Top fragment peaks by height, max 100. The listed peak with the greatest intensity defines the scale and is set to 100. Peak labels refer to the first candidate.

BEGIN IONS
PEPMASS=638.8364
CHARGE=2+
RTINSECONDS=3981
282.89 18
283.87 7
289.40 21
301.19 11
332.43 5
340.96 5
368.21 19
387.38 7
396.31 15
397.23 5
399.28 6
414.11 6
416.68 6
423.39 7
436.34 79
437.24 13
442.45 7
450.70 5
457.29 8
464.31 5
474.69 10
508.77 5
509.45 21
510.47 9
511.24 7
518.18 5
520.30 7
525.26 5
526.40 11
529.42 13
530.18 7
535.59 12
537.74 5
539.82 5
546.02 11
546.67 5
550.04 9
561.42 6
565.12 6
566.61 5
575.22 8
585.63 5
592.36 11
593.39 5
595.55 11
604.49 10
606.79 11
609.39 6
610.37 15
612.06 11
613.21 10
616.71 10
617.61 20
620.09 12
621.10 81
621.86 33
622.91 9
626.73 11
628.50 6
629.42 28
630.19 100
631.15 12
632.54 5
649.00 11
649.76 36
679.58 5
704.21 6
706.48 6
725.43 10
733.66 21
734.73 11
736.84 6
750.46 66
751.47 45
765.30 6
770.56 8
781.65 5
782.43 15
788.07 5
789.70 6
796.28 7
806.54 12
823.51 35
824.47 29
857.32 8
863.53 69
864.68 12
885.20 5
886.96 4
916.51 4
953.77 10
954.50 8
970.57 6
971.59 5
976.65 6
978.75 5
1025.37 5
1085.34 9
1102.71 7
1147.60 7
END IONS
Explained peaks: 630.19 (prec-H2O^2); 436.34 (y3); 863.53 (y7); 750.46 (y6); 649.76 (y5); 823.51 (b8-H2O); 509.45 (b5-H2O); 289.40 (y2); 610.37 (b6-H2O); 396.31 (b4-H2O); 437.24 (y3 iso1); 864.68 (y7 iso1); 535.59 (y4); 301.19 (b3); 546.02 (y9^2); 725.43 (b7-NH3); 510.47 (b5-H2O iso1); 1102.71 (b10); 970.57 (b9-H2O); 976.65 (y8); 628.50 (b6); 632.54 (y5-NH3)
Proposed sequence: EGNLLTNVFNR (confident)
Theoretical neutral mass: 1275.6571 Da; Protein's organism: Butyrivibrio fibrisolvens; Neutral mass: 1275.658 Da; Order not shown by the fragments: E1-G2

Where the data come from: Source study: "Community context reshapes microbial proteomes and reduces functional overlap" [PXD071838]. Pellets sonicated, supernatant proteins enriched with StrataClean beads; SDS-PAGE lanes cut and in-gel digested (pairwise pellets: S-Trap plus basic pH RP fractionation). C18 nanoLC 100 min gradient, CID on LTQ Orbitrap, Orbitrap Velos Pro or Orbitrap Elite. Digest: trypsin. Fragmentation was done with CID. Fragment tolerance: 0.5 m/z.